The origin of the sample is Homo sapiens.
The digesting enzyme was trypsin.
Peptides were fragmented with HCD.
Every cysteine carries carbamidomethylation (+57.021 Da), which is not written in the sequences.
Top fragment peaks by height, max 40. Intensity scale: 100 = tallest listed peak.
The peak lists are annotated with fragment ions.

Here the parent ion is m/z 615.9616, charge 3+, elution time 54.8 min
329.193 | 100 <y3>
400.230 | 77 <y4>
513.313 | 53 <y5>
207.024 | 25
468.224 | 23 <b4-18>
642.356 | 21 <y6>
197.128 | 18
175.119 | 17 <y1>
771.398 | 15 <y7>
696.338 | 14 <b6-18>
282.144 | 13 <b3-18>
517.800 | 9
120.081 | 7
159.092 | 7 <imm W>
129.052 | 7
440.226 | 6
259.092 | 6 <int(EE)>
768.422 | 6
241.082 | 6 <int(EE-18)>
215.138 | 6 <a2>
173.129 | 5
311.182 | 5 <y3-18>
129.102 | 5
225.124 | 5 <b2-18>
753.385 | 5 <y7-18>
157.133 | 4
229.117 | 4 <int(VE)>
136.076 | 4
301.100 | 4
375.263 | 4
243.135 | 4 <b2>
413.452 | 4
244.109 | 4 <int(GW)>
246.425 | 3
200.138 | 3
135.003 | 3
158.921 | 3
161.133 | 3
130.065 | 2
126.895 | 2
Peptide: (ac)-SLGWVEMTEEELAPGR
P(correct): 0.90
Elemental formula: C80H124N20O28S; Precursor error: +0.8 ppm; Matched intensity: 75%; Bond coverage: 7 of 15; Species: Homo sapiens; Neutral mass: 1844.863 Da; Order not shown by the fragments: S1-L2, G3-E9, P14-G15